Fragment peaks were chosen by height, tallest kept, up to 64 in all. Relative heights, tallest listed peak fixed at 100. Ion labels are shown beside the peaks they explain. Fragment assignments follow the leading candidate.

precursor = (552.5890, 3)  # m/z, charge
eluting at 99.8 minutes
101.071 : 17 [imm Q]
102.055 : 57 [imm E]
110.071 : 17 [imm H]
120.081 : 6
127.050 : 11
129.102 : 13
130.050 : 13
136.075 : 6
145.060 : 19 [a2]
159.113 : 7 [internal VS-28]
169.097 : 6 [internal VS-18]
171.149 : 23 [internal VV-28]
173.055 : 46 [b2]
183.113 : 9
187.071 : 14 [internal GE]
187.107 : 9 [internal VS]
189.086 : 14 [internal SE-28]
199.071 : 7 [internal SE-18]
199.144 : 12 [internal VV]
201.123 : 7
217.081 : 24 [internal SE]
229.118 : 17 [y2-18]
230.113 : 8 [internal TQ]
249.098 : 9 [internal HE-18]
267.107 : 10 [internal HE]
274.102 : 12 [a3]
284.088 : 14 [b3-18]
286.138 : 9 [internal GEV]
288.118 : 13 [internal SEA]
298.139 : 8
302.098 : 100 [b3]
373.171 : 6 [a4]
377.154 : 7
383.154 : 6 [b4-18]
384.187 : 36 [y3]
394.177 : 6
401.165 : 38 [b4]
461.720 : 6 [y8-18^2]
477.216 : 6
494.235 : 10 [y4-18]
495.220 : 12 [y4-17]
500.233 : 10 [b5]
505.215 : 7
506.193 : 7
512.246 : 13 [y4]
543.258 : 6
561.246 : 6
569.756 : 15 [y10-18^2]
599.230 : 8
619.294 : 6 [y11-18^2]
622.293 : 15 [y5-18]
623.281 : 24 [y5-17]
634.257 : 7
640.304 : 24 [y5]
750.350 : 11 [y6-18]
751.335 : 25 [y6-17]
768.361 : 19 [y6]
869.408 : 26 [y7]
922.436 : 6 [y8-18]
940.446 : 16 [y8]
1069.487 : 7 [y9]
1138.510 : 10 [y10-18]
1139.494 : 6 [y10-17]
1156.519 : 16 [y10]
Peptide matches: {"DGEVVSEATQQQHEV": 0.99}
Modifications: none
Molecular formula: C67H106N20O29
Mass error: +1.0 ppm
Cleavages seen: 11 of 14
Protein: Desmin (DES, P17661)
Location: 455-469
Measured neutral mass: 1654.745 Da
Residues the ladder does not order: D1-G2, H13-V15

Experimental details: Organism of origin: Homo sapiens. Conditions of this sample: fraction: 01. The method of fragmentation was HCD.